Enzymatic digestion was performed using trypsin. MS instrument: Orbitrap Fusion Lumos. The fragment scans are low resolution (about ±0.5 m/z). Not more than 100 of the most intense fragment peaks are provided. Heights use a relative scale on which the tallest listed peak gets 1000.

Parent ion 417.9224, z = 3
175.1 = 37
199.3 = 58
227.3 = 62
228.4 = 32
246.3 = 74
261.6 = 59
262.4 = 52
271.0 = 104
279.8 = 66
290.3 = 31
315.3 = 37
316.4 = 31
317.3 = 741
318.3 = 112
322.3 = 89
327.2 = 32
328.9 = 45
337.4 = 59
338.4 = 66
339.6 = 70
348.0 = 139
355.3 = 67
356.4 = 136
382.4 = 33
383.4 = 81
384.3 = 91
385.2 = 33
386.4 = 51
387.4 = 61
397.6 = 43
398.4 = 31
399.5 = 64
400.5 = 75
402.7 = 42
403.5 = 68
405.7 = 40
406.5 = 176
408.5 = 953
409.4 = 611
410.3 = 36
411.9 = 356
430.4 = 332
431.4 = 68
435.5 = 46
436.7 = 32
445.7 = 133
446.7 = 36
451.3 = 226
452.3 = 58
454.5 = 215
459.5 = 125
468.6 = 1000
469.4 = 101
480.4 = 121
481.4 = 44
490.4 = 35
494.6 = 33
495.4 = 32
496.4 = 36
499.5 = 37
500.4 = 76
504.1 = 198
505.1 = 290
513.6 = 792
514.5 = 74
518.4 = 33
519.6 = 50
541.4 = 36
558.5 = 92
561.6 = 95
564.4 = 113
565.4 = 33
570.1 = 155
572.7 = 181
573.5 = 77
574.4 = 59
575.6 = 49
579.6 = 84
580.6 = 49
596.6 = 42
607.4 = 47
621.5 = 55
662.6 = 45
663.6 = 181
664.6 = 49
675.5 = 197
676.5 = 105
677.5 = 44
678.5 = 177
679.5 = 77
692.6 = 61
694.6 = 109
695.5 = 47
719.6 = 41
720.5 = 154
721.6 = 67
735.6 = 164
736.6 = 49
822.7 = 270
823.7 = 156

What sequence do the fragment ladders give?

Given a precursor m/z of 417.9224 and a charge of 3+, the neutral mass equals 1250.745 Da.

y ions, from the C-terminus, starting at water plus a proton (19.018):
y1 175.1: +156.1 = R
y2 246.3: +71.2 = A
y3 317.3: +71.0 = A
y4 430.4: +113.1 = L/I
y5 558.5: +128.1 = K/Q
From the last y ion to the whole peptide (MH+): 693.3 = a gap (residues unknown)

b series, read from the N-terminus, beginning at a proton (1.007):
b2 227.3: +226.3 = a gap, perhaps E + P, or L/I + L/I
b3 383.4: +156.1 = R
b4 480.4: +97.0 = P
b5 579.6: +99.2 = V
b6 694.6: +115.0 = D
b7 822.7: +128.1 = K/Q

Partial sequence: <gap 226.3>RPVD(K/Q)LAAR. Each L may be isoleucine.

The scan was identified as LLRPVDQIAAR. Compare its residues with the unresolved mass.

- LL: calculated 226.168, observed 226.3
Total: 1250.746 Da calculated, 1250.745 Da from the precursor.

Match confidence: confident, 99%
Marked peaks:
175.1 y1
227.3 b2
246.3 y2
317.3 y3
348.0 b6^2
383.4 b3
411.9 b7^2
430.4 y4
431.4 y4 iso1
459.5 b8-H2O^2
468.6 b8^2
480.4 b4
481.4 b4 iso1
504.1 b9^2
513.6 y9^2
558.5 y5
570.1 y10^2
579.6 b5
694.6 b6
695.5 b6 iso1
822.7 b7
823.7 b7 iso1